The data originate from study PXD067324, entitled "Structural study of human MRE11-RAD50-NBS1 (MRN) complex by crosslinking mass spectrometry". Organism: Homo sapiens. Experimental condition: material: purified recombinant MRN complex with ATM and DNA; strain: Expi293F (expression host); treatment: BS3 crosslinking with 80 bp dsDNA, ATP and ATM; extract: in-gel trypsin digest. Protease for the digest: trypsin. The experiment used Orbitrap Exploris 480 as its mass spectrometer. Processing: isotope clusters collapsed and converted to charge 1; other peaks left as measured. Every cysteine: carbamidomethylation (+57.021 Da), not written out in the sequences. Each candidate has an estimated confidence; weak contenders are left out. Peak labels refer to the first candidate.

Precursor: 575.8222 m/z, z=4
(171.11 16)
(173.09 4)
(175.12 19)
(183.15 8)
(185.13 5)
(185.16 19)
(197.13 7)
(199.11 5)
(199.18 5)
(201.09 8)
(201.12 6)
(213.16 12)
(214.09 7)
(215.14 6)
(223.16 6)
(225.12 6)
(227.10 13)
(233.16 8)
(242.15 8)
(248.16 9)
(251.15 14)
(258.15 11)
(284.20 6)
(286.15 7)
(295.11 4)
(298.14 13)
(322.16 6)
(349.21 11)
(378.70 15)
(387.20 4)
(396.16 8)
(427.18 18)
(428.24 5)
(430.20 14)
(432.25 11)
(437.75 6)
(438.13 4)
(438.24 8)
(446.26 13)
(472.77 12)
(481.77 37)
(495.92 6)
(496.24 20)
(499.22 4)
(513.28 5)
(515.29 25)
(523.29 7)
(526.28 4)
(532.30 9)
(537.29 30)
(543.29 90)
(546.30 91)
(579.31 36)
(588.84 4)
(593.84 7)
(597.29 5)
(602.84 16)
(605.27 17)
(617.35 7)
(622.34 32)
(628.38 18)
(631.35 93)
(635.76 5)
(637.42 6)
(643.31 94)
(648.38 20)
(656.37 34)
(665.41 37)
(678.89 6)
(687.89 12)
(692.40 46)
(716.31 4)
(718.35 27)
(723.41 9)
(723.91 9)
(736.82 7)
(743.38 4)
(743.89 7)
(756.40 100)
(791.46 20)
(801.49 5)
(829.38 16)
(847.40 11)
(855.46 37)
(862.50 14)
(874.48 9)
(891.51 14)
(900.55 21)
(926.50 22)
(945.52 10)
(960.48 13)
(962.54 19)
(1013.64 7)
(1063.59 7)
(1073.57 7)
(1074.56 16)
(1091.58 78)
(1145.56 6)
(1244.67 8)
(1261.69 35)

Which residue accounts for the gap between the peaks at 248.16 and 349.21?
The residue mass of threonine (T) is 101.05, which matches the gap of 101.05.

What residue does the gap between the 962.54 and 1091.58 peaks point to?
The observed gap, 129.04, agrees with the residue mass of glutamate (E), 129.04.

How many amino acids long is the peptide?
The peptide has 21 residues.

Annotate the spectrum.
* 756.40 = y6
* 643.31 = y5
* 631.35 = b12++
* 546.30 = b10++
* 1091.58 = b10
* 692.40 = y6-CH4SO
* 665.41 = b6
* 481.77 = b9++
* 855.46 = y7
* 579.31 = y5-CH4SO
* 1261.69 = b12
* 622.34 = b12-H2O++
* 537.29 = b10-H2O++
* 926.50 = y8
* 791.46 = y7-CH4SO
* 648.38 = b6-NH3
* 496.24 = y4
* 962.54 = b9
* 185.16 = int. VI-CO
* 427.18 = int. PEAE
* 1074.56 = b10-NH3
* 602.84 = b11++
* 171.11 = int. GL
* 378.70 = y6++
* 862.50 = y8-CH4SO
* 891.51 = b8
* 446.26 = b8++
* 298.14 = int. PEA
* 227.10 = int. PE
* 687.89 = b13++
* 472.77 = b9-H2O++
* 213.16 = int. VI
* 432.25 = y4-CH4SO
* 349.21 = y3
* 945.52 = b9-NH3
* 248.16 = y2
* 723.91 = b14++ M+1
* 874.48 = b8-NH3
* 723.41 = b14++
* 1244.67 = b12-NH3
* 201.09 = int. EA
* 396.16 = int. FM(ox)T
* 438.24 = b4-NH3
* 242.15 = int. GLA
* 1073.57 = b10-H2O
* 1063.59 = a10
* 593.84 = b11-H2O++
* 284.20 = int. IGL
* 437.75 = b8-NH3++
* 322.16 = y5++
* 637.42 = a6
* 678.89 = b13-H2O++
* 428.24 = y7++
* 597.29 = int. PEAEIG
* 185.13 = int. LA
* 199.11 = int. PE-CO
* 295.11 = int. FM(ox)
* 173.09 = int. EA-CO

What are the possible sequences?
QGLRPIPEAEIGLAVIFM(ox)TTK
P(correct): 0.99

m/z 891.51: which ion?
m/z 891.51 is identified as b8, representing the first 8 residues (QGLRPIPE), charge 1+.

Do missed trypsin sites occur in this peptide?
Zero missed sites.

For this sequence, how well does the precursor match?
Theoretical m/z 575.8225; mass error -0.6 ppm.